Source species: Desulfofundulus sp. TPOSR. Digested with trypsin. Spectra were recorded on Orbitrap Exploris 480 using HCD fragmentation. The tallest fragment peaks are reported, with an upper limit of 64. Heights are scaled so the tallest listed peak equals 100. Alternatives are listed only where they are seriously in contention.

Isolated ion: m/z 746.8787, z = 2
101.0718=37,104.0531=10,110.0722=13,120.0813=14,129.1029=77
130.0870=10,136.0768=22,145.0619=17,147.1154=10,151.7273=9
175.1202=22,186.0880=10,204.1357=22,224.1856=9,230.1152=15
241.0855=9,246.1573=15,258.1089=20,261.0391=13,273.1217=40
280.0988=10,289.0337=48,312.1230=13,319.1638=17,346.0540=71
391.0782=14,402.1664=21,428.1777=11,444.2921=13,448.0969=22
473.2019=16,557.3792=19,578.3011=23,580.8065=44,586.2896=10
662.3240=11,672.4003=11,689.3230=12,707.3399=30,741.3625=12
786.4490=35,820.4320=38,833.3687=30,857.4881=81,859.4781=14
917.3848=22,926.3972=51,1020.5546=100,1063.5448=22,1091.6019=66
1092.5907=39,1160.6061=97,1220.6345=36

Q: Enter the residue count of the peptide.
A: A total of 14 residues.

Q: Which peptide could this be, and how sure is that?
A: SGQEAYANDIVVAR
Estimated confidence: 0.99

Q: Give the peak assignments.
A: y9 = 1020.5546 | y8 = 857.4881 | y10 = 1091.6019 | b3 = 273.1217 | Imm-Q = 101.0718 | y11 = 1220.6345 | y7 = 786.4490 | y1 = 175.1202 | Imm-Y = 136.0768 | b4 = 402.1664 | y5 = 557.3792 | b2 = 145.0619 | b5 = 473.2019 | y2 = 246.1573 | y4 = 444.2921 | y6 = 672.4003

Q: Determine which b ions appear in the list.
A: b2, b3, b4 and b5.